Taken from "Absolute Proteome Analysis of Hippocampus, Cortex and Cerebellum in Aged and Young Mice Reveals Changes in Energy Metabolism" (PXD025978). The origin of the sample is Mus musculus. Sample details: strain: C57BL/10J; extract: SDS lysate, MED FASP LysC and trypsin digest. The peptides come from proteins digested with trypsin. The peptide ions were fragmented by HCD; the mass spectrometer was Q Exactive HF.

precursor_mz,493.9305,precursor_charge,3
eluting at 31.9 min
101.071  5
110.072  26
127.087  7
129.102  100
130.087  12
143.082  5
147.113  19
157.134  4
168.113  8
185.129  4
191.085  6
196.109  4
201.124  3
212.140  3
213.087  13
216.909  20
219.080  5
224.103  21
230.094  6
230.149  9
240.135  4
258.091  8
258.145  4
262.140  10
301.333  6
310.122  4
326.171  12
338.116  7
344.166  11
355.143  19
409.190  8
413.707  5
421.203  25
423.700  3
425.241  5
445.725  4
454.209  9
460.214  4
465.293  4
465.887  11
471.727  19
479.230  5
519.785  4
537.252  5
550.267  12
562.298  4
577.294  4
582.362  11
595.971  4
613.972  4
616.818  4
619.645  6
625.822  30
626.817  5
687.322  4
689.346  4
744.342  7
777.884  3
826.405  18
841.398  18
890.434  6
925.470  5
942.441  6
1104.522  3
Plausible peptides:
1. TKPDLVHQEAVDK	confident, 99%
Mods: none | Chemical formula: C64H106N18O22 | Calculated monoisotopic mass: 1478.7729 Da | Precursor error: -2.2 ppm | Share of listed intensity explained: 44% | Protein: Microtubule-associated protein 2 (Map2, P20357) | Residues: 1121-1133
Explained peaks: 129.102 -> y1-18; 625.822 -> y11^2; 110.072 -> imm(H); 147.113 -> y1; 826.405 -> y7; 326.171 -> internal PDL; 130.087 -> y1-17; 262.140 -> y2; 230.149 -> b2; 413.707 -> y7^2; 925.470 -> y8; 101.071 -> imm(Q); 425.241 -> internal PDLV; 689.346 -> y6; 562.298 -> internal PDLVH; 519.785 -> y9^2; 577.294 -> y10^2; 616.818 -> y11-18^2; 212.140 -> b2-18